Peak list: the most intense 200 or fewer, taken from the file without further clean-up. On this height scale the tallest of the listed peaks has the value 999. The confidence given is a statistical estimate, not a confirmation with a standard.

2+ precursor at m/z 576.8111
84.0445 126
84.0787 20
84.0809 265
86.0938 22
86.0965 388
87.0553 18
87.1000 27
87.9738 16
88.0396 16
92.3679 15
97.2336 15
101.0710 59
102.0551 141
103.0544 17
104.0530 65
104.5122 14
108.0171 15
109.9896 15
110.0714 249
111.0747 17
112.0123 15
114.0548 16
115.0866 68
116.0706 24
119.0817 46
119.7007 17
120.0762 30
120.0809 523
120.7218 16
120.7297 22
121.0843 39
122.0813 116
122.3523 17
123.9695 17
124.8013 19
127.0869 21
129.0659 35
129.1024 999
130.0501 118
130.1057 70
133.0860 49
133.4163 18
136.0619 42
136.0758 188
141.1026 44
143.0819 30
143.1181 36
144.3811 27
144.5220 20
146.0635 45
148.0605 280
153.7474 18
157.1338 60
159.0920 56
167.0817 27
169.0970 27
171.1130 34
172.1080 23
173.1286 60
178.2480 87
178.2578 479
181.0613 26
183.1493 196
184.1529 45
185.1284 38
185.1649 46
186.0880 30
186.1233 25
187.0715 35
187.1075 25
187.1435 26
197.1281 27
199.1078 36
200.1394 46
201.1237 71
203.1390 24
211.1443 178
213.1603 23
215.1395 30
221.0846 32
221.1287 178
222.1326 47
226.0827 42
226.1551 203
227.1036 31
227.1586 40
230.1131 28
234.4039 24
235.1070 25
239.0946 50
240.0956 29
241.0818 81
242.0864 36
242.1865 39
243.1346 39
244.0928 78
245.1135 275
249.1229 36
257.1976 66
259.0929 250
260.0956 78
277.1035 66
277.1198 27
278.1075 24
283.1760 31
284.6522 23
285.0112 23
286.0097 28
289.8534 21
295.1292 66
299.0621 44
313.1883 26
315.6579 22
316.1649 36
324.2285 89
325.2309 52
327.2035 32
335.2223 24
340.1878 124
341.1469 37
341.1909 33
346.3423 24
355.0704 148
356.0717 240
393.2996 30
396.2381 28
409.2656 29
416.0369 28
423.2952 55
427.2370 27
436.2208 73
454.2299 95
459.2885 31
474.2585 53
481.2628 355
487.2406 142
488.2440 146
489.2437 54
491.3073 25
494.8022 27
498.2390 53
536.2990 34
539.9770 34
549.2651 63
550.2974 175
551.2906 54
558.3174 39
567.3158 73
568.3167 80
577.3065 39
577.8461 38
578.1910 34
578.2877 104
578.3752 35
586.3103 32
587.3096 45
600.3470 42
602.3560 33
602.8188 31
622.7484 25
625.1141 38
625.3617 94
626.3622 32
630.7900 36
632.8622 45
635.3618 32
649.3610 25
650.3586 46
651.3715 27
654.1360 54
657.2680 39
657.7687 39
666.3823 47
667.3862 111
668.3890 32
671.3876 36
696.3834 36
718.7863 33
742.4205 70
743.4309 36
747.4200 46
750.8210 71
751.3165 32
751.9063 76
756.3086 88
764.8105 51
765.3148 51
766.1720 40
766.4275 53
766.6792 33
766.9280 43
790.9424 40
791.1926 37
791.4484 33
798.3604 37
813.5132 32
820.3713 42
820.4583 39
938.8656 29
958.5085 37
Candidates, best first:
- ENPLLVPLEE (confidence 0.98)
Calculated monoisotopic mass: 1151.6074 Da
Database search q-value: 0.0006
Protein match: pre-rRNA 2'-O-ribose RNA methyltransferase FTSJ3 (FTSJ3, Q8IY81)
Taxon: Homo sapiens
Measured neutral mass: 1151.608 Da
Order not fixed by the main ion series: E1-N2, P7-L8
Peak labels: imm E-H2O (84.0445); imm L/I (86.0965); imm N (87.0553); imm L/I 13C (87.1000); a1 (102.0551); y1-H2O (130.0501); y1 (148.0605); b2-H2O (226.0827); b2 (244.0928); y2-H2O (259.0929); y2-H2O 13C (260.0956); y2 (277.1035); y2 13C (278.1075); b3 (341.1469); b4-H2O (436.2208); b4 (454.2299); y4 (487.2406); b5 (567.3158); y5 (586.3103); b6-NH3 (649.3610); b6 (666.3823)

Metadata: The sample is from Homo sapiens. Experimental condition: material: cell lysate affinity pull-down; extract: anti-HA pull-down. The protease here was Glu-C. Instrument = Orbitrap Fusion Lumos; fragmentation = HCD.